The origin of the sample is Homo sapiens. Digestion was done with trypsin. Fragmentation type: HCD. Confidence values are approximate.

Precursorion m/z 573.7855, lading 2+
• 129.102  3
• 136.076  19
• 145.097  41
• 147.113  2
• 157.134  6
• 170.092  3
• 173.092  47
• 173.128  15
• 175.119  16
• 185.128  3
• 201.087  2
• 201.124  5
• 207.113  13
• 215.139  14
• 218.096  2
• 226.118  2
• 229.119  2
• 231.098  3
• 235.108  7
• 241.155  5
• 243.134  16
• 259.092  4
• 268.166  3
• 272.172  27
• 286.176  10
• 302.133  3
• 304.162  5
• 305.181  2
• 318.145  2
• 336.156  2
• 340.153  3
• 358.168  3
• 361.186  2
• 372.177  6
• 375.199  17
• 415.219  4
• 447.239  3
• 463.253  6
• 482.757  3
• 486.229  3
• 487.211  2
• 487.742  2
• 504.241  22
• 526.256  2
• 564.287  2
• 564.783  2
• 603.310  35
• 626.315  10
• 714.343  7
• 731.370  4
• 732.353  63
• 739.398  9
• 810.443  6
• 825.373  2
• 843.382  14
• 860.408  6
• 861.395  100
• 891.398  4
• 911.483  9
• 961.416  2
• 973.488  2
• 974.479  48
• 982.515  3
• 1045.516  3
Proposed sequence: TAIEEVQ[+0.9840]AER - 0.99
Mods: deamidation on Q7
Molecular formula: C47H79N13O20
Cleavages seen: 9 of 9
Protein match: Prolyl 3-hydroxylase 1 (P3H1, Q32P28)
Species: Homo sapiens
Precursor neutral mass: 1145.556 Da
Order not shown by the fragments: none
Ion assignments:
- 145.10: a2
- 157.13: internal AI-CO
- 173.09: b2
- 175.12: y1
- 185.13: internal AI
- 201.09: internal Q[+0.9840]A
- 201.12: internal EV-CO
- 215.14: internal IE-CO
- 229.12: internal EV
- 231.10: internal EE-CO
- 243.13: internal IE
- 259.09: internal EE
- 268.17: b3-H2O
- 286.18: b3
- 304.16: y2
- 358.17: y3-NH3
- 372.18: internal IEE
- 375.20: y3
- 415.22: b4
- 486.23: y4-H2O
- 487.21: y4-NH3
- 487.74: y8++
- 504.24: y4
- 526.26: b5-H2O
- 564.78: prec-H2O++
- 603.31: y5
- 714.34: y6-H2O
- 732.35: y6
- 843.38: y7-H2O
- 861.40: y7
- 974.48: y8
- 1045.52: y9